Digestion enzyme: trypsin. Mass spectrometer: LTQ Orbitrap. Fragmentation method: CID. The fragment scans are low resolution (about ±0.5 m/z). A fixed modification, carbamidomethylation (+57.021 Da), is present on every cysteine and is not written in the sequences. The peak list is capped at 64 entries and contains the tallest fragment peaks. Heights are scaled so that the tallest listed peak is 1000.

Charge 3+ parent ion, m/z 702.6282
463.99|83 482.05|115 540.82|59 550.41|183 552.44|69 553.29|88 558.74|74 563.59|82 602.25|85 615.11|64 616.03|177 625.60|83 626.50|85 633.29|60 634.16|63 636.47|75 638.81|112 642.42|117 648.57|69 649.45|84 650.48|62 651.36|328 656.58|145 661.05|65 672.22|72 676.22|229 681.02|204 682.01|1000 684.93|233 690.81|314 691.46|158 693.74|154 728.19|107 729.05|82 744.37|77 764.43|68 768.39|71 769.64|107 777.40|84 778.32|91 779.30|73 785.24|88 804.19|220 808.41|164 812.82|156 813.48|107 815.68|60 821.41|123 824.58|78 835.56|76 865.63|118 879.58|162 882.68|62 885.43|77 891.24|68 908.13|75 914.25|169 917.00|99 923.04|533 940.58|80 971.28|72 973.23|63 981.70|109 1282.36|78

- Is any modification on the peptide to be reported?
  No modification to report.

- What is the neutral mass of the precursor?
  The calculation (m/z − 1.00728) × 3 returns 2104.863 Da.

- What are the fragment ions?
  550.41 is y5, 651.36 is y6 +T, 764.43 is y7 +L, 821.41 is y8 +G, 981.70 is y9 +C, 656.58 is y12++ +SNE, 812.82 is y15++ +AQN, 923.04 is y17++ +GY, 482.05 is b5, 553.29 is b6 +A, 563.59 is b11++, 728.19 is b14++ +CGL, 633.29 is y6-H2O, 768.39 is y14-H2O++, 778.32 is b8-NH3, 777.40 is y14++ or b8-H2O

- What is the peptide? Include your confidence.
  1. SSSGYAQNSNECGLTNDSSK (prob. 99%)

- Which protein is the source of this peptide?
  Cellulosome-anchoring protein (ancA_4, A0A136WF80, Anaerotignum neopropionicum), residues 186 to 205.

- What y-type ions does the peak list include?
  y5, y6, y7, y8, y9, y12, y15 and y17.